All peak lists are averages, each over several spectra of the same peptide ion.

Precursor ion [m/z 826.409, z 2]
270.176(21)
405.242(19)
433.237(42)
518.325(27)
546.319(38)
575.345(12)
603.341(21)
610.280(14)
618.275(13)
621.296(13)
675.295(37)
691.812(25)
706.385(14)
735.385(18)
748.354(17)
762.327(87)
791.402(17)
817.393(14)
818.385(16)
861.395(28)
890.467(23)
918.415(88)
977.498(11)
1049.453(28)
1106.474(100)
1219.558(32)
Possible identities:
1. GVLYLGMGVSGGEEGAR	0.99
Modifications: none | Calculated mass: 1650.8036 Da | Backbone bonds with an ion: 10 of 16
Peaks accounted for: b3 270.176 | a4 405.242 | b4 433.237 | a5 518.325 | b5 546.319 | a6 575.345 | b6 603.341 | y13^2+ 610.280 | y6 618.275 | y7 675.295 | y14^2+ 691.812 | y15^2+ 748.354 | y8 762.327 | b8 791.402 | precursor-H2O^2+ 817.393 | y9 861.395 | b9 890.467 | y10 918.415 | b10 977.498 | y11 1049.453 | y12 1106.474 | y13 1219.558

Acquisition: Sample from Zea mays. Fragmentation used: CID.